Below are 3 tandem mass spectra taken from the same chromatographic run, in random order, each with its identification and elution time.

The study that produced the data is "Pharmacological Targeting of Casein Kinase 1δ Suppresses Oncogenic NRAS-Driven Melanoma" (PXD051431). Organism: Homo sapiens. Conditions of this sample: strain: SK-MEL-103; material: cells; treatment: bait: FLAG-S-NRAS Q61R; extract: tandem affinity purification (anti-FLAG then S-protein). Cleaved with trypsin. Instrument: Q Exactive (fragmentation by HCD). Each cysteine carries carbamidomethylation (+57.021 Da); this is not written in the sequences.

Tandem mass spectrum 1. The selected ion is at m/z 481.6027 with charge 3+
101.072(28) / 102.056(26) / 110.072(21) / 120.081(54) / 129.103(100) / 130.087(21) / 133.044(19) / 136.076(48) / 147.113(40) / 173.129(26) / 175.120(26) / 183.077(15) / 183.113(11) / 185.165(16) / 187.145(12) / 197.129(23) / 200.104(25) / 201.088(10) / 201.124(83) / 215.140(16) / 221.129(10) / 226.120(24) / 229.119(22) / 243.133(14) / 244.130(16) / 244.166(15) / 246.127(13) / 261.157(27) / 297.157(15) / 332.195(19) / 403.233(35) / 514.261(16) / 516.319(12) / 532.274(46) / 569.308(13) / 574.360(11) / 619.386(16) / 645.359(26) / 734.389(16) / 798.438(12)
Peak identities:
- 147.113: y1 +K
- 261.157: y2 +N
- 332.195: y3 +A
- 403.233: y4 +A
- 532.274: y5 +E
- 645.359: y6 +I
- 798.438: b7
- 129.103: y1-H2O
- 130.087: y1-NH3
- 244.130: y2-NH3
- 514.261: y5-H2O
- 101.072: imm. Q
- 102.056: imm. E
Best candidate: LKDLEAQIEAANK [99%]
RT: 42.5 min

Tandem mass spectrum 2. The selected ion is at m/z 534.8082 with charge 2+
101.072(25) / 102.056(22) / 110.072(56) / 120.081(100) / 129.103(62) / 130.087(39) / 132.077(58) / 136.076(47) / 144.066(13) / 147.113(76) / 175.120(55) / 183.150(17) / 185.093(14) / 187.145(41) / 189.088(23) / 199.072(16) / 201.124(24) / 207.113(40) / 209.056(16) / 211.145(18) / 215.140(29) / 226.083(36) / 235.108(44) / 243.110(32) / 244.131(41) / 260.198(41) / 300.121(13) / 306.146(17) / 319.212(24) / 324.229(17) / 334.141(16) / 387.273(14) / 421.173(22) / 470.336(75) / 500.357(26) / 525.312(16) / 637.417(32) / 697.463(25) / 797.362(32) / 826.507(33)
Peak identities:
- 147.113: y1 +K
- 260.198: y2 +L
- 470.336: y4 +PI
- 697.463: y6 +NL
- 826.507: y7 +E
- 243.110: b2 +NQ
- 129.103: y1-H2O
- 130.087: y1-NH3
- 226.083: b2-NH3
- 324.229: int LPI
- 101.072: imm. Q
- 102.056: imm. E
Best candidate: NQENLPILK [99%]
RT: 42.2 min

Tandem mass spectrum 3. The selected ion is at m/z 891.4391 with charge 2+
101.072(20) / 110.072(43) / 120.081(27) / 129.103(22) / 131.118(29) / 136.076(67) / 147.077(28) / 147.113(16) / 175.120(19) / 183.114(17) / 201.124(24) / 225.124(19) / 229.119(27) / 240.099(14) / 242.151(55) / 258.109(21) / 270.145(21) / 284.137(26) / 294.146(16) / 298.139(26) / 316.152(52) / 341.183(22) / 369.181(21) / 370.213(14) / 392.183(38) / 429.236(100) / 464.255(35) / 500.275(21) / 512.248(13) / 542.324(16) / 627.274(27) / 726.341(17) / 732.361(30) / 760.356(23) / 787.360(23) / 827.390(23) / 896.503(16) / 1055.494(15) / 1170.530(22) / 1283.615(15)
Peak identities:
- 147.077: y1 +Q
- 284.137: y2 +H
- 512.248: y4 +LD
- 627.274: y5 +D
- 726.341: y6 +V
- 827.390: y7 +T
- 1055.494: y9 +DL
- 1170.530: y10 +D
- 1283.615: y11 +L
- 242.151: b2 +LQ
- 370.213: b3 +Q
- 225.124: b2-NH3
- 298.139: int TVD-H2O
- 316.152: int TVD
- 429.236: int DLTV
- 101.072: imm. Q
- 110.072: imm. H
Best candidate: LQQELDDLTVDLDHQ [99%]
RT: 66.0 min